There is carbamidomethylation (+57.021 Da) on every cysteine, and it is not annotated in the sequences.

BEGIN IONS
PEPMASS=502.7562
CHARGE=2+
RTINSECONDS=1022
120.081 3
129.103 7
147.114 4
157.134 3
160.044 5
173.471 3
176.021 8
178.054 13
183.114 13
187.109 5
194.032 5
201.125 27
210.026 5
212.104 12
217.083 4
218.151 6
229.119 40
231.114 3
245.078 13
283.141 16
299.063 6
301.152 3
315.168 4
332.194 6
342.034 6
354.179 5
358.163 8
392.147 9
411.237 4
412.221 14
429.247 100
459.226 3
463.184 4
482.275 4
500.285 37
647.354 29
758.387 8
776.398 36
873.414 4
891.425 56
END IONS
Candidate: IDEFAPNAK
Reliability: 0.99
Close rivals: nothing close
PTMs: none
Formula: C45H69N11O15
Precursor mass error: +0.4 ppm
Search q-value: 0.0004
Source protein: Acetolactate synthase (ilvB, Q1PZC9)
Position in protein: 295-303
Observed mass: 1003.498 Da
Order not shown by the fragments: none
What each peak is: 429.247 -> y4+; 891.425 -> y8+; 229.119 -> b2+; 500.285 -> y5+; 776.398 -> y7+; 647.354 -> y6+; 201.125 -> a2+; 283.141 -> int. APN; 412.221 -> y4-NH3+; 245.078 -> int. DE; 212.104 -> int. PN; 392.147 -> int. DEF; 358.163 -> b3+; 758.387 -> y7-H2O+; 129.103 -> y1-H2O+; 218.151 -> y2+; 332.194 -> y3+; 354.179 -> int. APNA; 411.237 -> y4-H2O+; 217.083 -> int. DE-CO; 315.168 -> y3-NH3+; 147.114 -> y1+; 463.184 -> int. DEFA; 873.414 -> y8-H2O+; 120.081 -> immonium F

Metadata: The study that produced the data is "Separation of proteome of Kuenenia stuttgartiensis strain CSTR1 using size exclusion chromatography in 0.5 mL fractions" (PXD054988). The sample is from Candidatus Kuenenia stuttgartensis. Cell extract of the anammox bacterium Kuenenia stuttgartiensis strain CSTR1 was separated by size exclusion chromatography into 0.5 mL fractions. Each fraction and the crude extract were analysed by shotgun proteomics to map protein elution profiles. French press lysis, SEC (Superdex 200, 100 mM ammonium bicarbonate), GAPDH internal standard, DTT/IAA, trypsin digestion, C18 desalting, nano-LC-MS/MS on Orbitrap Fusion, 60 min gradient. Protein digestion was performed with trypsin. Peptides were fragmented with HCD and the spectra were recorded on Orbitrap Fusion.